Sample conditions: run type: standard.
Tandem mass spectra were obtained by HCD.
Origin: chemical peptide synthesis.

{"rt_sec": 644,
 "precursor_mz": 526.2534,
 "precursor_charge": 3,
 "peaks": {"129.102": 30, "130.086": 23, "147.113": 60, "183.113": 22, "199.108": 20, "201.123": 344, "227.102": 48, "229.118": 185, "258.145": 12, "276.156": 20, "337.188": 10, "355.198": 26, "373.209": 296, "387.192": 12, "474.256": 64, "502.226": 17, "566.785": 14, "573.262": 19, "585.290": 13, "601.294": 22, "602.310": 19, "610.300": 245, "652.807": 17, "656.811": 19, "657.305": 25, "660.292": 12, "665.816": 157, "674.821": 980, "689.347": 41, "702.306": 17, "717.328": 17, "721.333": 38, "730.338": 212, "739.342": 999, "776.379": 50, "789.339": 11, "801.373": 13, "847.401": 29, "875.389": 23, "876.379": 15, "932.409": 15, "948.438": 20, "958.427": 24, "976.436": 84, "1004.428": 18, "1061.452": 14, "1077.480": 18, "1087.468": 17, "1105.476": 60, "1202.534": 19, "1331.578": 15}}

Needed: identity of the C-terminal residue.
Residue: lysine (K).

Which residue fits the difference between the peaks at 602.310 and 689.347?
The distance between the peaks is 87.037, which fits the residue mass of serine (S), 87.032.

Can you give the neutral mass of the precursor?
A neutral mass of 1575.738 Da follows from (m/z − 1.00728) × 3.

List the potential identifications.
VEESREASSQTPEK
P(correct): 0.99

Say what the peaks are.
129.102	y1-H2O+
130.086	y1-NH3+
147.113	y1+
199.108	int. TP
201.123	a2+
227.102	int. PE
229.118	b2+
258.145	y2-H2O+
276.156	y2+
355.198	y3-H2O+
373.209	y3+
474.256	y4+
502.226	int. EESR
566.785	y10++
585.290	y5-NH3+
601.294	b5+
602.310	y5+
610.300	y11++
665.816	y12-H2O++
674.821	y12++
689.347	y6+
730.338	b6+
739.342	y13++
776.379	y7+
801.373	b7+

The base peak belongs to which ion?
That's y13++ at m/z 739.342, in other words the last 13 residues (EESREASSQTPEK), charge 2+.